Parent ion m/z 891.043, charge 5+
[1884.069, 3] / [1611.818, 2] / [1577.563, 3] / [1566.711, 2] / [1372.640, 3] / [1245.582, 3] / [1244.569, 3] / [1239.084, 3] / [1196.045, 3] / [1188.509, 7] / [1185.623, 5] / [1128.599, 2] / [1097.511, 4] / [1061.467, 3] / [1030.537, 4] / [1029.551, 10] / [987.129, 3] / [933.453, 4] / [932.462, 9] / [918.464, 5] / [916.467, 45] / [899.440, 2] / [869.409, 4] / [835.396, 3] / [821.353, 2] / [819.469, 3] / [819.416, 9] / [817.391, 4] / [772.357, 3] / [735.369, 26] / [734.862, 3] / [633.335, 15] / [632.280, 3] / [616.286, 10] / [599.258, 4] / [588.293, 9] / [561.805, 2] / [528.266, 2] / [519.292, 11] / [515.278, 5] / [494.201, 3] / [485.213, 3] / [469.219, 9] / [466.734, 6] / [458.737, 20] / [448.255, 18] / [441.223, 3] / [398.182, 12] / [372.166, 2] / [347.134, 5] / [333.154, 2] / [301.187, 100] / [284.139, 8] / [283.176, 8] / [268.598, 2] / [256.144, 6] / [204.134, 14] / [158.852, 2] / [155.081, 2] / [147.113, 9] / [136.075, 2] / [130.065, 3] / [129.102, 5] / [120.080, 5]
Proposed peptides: {"WSTC[Carbamidomethyl]EVIKSPQTN[Deamidated]GTTGVEQIC[Carbamidomethyl]VDIRQYGIIPWNAFPGK": 0.40, "WSTC[Carbamidomethyl]EVIKSPQTNGTTGVEQIC[Carbamidomethyl]VDIRQ[Deamidated]YGIIPWNAFPGK": 0.10}
The site of the modification is ambiguous.
Precursor neutral mass: 4450.179 Da
Explained peaks (top candidate): imm(F) 120.080, y1-H2O 129.102, imm(Y) 136.075, y1 147.113, internal PG 155.081, y2 204.134, internal PW-CO 256.144, y3-H2O 283.176, internal PW 284.139, y3 301.187, internal NAF 333.154, internal WNA 372.166, internal PWN 398.182, y4 448.255, y8^2 458.737, internal PWNA 469.219, y9^2 515.278, y5 519.292, internal PWNAF 616.286, y6 633.335, y7 819.416, y8-NH3 899.440, y8 916.467, y9 1029.551

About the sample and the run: The material is from Homo sapiens. Fragmentation used: HCD.